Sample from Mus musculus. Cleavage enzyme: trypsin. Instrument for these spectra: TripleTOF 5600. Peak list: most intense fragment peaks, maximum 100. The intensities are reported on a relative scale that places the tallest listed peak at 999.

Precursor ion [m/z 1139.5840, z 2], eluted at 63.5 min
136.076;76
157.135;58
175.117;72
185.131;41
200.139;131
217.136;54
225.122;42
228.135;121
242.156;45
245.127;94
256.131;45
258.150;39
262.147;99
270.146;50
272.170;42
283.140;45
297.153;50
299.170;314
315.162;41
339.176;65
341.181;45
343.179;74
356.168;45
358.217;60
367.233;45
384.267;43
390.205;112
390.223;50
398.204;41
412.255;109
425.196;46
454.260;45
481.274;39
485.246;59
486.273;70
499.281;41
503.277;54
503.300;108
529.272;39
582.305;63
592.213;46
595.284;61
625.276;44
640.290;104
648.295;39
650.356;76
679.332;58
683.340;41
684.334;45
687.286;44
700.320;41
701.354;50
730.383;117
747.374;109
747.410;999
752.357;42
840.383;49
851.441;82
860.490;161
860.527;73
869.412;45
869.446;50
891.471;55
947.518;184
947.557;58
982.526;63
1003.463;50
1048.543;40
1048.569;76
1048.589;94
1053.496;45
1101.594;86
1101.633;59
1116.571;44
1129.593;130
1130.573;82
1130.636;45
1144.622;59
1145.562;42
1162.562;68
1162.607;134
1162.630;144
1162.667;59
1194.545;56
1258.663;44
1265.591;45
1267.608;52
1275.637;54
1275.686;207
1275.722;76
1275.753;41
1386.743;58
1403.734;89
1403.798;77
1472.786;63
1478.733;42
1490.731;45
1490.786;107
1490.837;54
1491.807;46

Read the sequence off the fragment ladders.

For precursor m/z 1139.5840 and charge 2+: neutral mass 2277.153 Da.

Starting from water plus a proton (19.018), the y series reads from the C-terminus:
y1 175.117: +156.099 = R
y2 262.147: +87.030 = S
y3 390.205: +128.058 = Q
y4 503.300: +113.095 = L/I
y5 650.356: +147.056 = F
y6 747.410: +97.054 = P
y7 860.490: +113.080 = L/I
y8 947.518: +87.028 = S
y9 1048.569: +101.051 = T
y10 1162.630: +114.061 = N
y11 1275.722: +113.092 = L/I
MH+ - last y ion: 1002.44 = residues left unassigned

b series (read from the N-terminus; start 1.007, a proton):
b2 185.131: +184.124 = a gap, perhaps A + L/I
b3 299.170: +114.039 = N
b4 412.255: +113.085 = L/I
b5 499.281: +87.026 = S
b7 701.354: +202.073 = a gap, perhaps A + M, or D + S
b? 1003.463: +302.109 = residues left unassigned

Reading, N- to C-terminus: <gap 184.124>NLS<gap 202.073><gap 302.109>LNTSLPFLQSR (unresolved stretches are given as masses). L is written for L/I.

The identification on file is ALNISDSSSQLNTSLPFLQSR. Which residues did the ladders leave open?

184.124 Da is AL, whose residues add up to 184.121.
202.073 Da is DS, whose residues add up to 202.059.
302.109 Da is SSQ, whose residues add up to 302.123.
The peptide's calculated mass is 2277.160 Da.

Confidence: almost certain, 99%
Assignments:
- 157.135: a2
- 175.117: y1
- 185.131: b2
- 245.127: y2-17
- 262.147: y2
- 297.153: NIS-18 internal
- 299.170: b3
- 315.162: NIS internal
- 390.205: y3
- 412.255: b4
- 481.274: b5-18
- 486.273: y4-17
- 499.281: b5
- 503.300: y4
- 650.356: y5
- 683.340: b7-18
- 701.354: b7
- 730.383: y6-17
- 747.410: y6
- 860.490: y7
- 947.518: y8
- 1003.463: b10
- 1048.569: y9
- 1116.571: b11
- 1130.573: prec-18(2+)
- 1144.622: y10-18
- 1162.630: y10
- 1258.663: y11-17
- 1275.722: y11
- 1386.743: y12-17
- 1403.734: y12
- 1472.786: y13-18
- 1490.786: y13